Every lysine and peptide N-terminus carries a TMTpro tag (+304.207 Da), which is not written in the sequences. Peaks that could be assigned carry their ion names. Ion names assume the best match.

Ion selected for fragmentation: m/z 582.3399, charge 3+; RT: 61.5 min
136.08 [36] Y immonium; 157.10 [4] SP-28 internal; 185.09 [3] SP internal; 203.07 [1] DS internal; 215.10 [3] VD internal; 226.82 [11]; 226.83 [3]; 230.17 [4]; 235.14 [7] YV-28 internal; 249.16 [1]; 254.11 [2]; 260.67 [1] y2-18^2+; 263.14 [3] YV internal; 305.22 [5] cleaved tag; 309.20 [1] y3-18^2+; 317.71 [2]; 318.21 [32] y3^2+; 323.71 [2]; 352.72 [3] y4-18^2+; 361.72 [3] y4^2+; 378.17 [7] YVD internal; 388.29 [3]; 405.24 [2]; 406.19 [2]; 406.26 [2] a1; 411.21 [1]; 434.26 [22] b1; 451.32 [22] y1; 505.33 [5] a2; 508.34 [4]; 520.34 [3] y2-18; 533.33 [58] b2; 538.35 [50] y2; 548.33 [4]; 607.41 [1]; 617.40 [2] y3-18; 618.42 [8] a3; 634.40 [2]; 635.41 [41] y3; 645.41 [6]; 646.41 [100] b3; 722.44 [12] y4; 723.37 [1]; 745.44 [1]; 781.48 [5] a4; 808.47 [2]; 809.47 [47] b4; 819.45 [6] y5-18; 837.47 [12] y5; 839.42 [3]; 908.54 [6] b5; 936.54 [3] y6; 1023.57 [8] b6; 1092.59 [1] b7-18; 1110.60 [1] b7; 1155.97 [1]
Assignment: EVIYVDSPSK, probability 99%
Molecular formula: C67[13C]14H131N13[15N]4O24
Calculated monoisotopic mass: 1743.9904 Da
Error: +4.3 ppm
Share of listed intensity explained: 90%
Precursor neutral mass: 1743.998 Da

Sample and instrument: Digestion of the proteins employed trypsin. The spectra were recorded on Orbitrap Fusion Lumos.